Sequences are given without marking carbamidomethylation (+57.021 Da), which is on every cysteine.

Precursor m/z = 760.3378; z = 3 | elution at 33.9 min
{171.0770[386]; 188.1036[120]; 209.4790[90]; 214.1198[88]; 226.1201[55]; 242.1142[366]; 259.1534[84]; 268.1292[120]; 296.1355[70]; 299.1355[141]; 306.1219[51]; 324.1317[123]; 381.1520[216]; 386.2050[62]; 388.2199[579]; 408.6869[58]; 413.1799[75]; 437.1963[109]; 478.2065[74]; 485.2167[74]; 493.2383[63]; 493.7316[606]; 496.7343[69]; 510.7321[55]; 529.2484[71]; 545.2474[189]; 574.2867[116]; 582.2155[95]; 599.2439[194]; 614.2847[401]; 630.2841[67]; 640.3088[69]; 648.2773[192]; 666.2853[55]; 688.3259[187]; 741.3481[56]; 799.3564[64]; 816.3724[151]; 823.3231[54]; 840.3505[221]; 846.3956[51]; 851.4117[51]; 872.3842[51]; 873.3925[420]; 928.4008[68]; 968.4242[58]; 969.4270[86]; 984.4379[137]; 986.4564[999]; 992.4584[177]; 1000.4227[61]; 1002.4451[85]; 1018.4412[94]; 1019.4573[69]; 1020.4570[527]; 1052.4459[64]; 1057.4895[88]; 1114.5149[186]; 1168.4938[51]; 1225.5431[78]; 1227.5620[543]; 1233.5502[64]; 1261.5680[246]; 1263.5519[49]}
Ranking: no reliable match
Observed mass: 2277.992 Da

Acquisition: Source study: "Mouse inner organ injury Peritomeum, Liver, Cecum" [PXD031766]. Biological source: Mus musculus. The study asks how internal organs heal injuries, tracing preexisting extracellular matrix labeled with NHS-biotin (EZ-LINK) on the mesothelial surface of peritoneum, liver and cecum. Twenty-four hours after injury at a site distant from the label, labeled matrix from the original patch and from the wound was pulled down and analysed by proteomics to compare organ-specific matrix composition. NHS-EZ-LINK biotin-labeled matrix pulled down with streptavidin; FASP digestion with Lys-C and trypsin; nano-LC C18 (HSS T3, 105 min gradient) on Q Exactive HF, data-dependent top 10, label-free quantification. Recorded for this sample: strain: C57BL/6J; genotype: wild type; material: peritoneum; site: original labeled patch; treatment: surface matrix labeling with NHS-biotin and distant injury; time: 24 hours post injury; extract: streptavidin pulldown of biotin-labeled matrix. Enzymatic digestion was performed using trypsin. Instrument: Q Exactive HF (fragmentation by HCD).